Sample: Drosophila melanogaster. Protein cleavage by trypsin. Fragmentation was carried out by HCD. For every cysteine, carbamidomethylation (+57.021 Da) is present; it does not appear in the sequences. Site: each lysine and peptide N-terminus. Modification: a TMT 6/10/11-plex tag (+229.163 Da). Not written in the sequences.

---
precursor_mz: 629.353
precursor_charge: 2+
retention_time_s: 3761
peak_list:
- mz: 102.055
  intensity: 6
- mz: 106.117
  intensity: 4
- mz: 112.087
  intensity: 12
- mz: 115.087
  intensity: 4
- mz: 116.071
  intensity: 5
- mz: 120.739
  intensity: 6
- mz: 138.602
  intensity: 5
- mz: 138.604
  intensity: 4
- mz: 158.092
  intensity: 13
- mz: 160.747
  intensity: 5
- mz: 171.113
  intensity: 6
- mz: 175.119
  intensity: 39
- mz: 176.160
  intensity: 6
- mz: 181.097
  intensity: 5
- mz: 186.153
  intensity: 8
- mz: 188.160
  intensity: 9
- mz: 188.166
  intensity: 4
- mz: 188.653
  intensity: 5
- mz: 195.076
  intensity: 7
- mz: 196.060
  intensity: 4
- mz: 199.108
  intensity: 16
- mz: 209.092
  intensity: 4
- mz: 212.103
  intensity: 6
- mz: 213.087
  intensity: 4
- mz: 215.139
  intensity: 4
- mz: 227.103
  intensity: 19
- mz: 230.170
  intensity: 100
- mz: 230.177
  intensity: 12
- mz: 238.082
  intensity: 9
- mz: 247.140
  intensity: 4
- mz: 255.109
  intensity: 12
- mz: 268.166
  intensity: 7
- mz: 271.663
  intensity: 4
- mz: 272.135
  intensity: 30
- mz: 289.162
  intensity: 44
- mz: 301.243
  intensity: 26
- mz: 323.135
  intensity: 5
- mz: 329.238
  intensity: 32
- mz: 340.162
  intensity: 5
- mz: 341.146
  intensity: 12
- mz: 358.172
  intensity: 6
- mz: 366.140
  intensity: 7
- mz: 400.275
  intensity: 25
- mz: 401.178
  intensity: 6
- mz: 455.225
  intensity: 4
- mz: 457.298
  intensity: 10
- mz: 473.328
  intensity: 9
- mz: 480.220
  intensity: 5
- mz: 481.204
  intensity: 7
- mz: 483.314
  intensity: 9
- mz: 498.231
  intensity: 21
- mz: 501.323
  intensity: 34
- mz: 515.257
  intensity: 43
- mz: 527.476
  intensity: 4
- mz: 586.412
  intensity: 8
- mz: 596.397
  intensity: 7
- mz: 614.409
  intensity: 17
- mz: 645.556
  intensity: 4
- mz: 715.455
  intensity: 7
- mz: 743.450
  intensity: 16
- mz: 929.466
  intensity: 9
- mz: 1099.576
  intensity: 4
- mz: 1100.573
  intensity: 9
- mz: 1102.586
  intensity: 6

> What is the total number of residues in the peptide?
Peptide length = 9 residues.

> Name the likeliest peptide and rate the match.
VATLEPENR
ID confidence: 0.99

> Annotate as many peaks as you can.
102.055 -> immonium E, 112.087 -> immonium R-NH3, 158.092 -> y1-NH3, 175.119 -> y1, 199.108 -> internal EP-CO, 209.092 -> internal EP-H2O, 215.139 -> internal TL, 227.103 -> internal EP, 230.170 -> cleaved tag, 272.135 -> y2-NH3, 289.162 -> y2, 301.243 -> a1, 323.135 -> internal PEN-H2O, 329.238 -> b1, 341.146 -> internal PEN, 400.275 -> b2, 401.178 -> y3-NH3, 473.328 -> a3, 483.314 -> b3-H2O, 498.231 -> y4-NH3, 501.323 -> b3, 515.257 -> y4, 586.412 -> a4, 596.397 -> b4-H2O, 614.409 -> b4, 715.455 -> a5, 743.450 -> b5, 929.466 -> y8